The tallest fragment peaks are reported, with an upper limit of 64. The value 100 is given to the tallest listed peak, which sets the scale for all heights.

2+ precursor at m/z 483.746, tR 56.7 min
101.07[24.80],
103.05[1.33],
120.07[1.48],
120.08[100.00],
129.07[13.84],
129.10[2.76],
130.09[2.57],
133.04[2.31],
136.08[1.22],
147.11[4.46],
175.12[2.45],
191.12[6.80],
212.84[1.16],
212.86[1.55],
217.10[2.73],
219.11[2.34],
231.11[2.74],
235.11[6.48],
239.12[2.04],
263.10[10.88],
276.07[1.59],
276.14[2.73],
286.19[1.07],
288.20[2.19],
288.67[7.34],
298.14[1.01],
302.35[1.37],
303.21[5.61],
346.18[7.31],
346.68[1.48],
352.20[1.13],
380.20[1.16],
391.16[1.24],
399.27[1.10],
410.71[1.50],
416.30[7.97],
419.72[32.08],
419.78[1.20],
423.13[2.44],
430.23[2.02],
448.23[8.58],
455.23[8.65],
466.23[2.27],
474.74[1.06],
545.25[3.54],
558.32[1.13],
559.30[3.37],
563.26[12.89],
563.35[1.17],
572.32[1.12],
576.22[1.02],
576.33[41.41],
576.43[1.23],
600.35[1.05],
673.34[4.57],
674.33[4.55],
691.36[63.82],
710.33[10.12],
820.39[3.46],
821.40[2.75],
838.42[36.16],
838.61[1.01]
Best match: GAFDC[+57.0215]LRK [high, 99%]
Mods: carbamidomethylation on C5; Molecular formula: C41H67N13O12S; Share of listed intensity explained: 86%; Cleavages seen: 7 of 7; Taxon: Saccharomyces cerevisiae; Order not shown by the fragments: none
Identified fragments: 101.07 [a_2] | 120.08 [immonium F] | 129.07 [b_2] | 129.10 [y_1-H2O] | 130.09 [y_1-NH3] | 133.04 [immonium C(cam)] | 147.11 [y_1] | 191.12 [internal-AF-CO] | 219.11 [internal-AF] | 235.11 [internal-FD-CO] | 263.10 [internal-FD] | 276.07 [internal-DC[+57.0215]] | 276.14 [b_3] | 286.19 [y_2-NH3] | 288.67 [y_4(2+)] | 303.21 [y_2] | 346.18 [y_5(2+)] | 391.16 [b_4] | 410.71 [y_6-H2O(2+)] | 416.30 [y_3] | 419.72 [y_6(2+)] | 423.13 [internal-FDC[+57.0215]] | 430.23 [internal-C[+57.0215]LR] | 455.23 [y_7(2+)] | 474.74 [prec-H2O(2+)] | 545.25 [internal-DC[+57.0215]LR] | 558.32 [y_4-H2O] | 559.30 [y_4-NH3] | 576.33 [y_4] | 673.34 [y_5-H2O] | 674.33 [y_5-NH3] | 691.36 [y_5] | 820.39 [b_7] | 821.40 [y_6-NH3] | 838.42 [y_6]

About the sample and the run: Source species: Saccharomyces cerevisiae. Complexome profiling of yeast mitochondria: digitonin-solubilised mitochondrial protein assemblies were separated by blue native gel electrophoresis, the gel lane was cryo-sliced into 0.3 mm slices and each slice was analysed by quantitative LC-MS to build abundance-mass profiles for the mitochondrial proteome. The profiles were used to find assemblies and quality-control factors at the protein import gate. Protease: trypsin. The instrument was Orbitrap Exploris 480.